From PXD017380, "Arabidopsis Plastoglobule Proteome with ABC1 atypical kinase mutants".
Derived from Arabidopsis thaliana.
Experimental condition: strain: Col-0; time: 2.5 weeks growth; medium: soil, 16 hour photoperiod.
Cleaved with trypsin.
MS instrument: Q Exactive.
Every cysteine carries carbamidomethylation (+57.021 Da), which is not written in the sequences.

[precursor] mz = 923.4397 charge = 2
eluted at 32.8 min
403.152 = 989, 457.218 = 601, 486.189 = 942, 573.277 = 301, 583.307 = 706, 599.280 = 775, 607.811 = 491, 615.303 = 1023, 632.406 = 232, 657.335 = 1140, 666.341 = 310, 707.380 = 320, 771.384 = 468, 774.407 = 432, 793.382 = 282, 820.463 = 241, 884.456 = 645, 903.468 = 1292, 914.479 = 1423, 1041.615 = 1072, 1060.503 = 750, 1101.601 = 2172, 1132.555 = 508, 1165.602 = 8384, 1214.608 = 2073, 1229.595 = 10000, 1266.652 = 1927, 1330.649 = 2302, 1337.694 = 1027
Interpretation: IDSEATPTM[Oxidation]LNSLM[Oxidation]YK, 0.90
Molecular formula: C78H128N18O29S2; Calculated mass: 1844.8536 Da; Matched intensity: 73%; Precursor neutral mass: 1844.865 Da; Order taken from the database: I1-A5, T8-M9, S12-L13, M14-K16
Interpreted peaks: 403.152 (internal DSEA), 457.218 (y3), 573.277 (internal PTM[Oxidation]LN), 583.307 (y10-64^2), 599.280 (b6-18), 615.303 (y10^2), 657.335 (y5), 707.380 (y6-64), 771.384 (y6), 820.463 (y7-64), 884.456 (y7), 1132.555 (y9), 1165.602 (y10-64), 1229.595 (y10), 1266.652 (y11-64), 1330.649 (y11), 1337.694 (y12-64)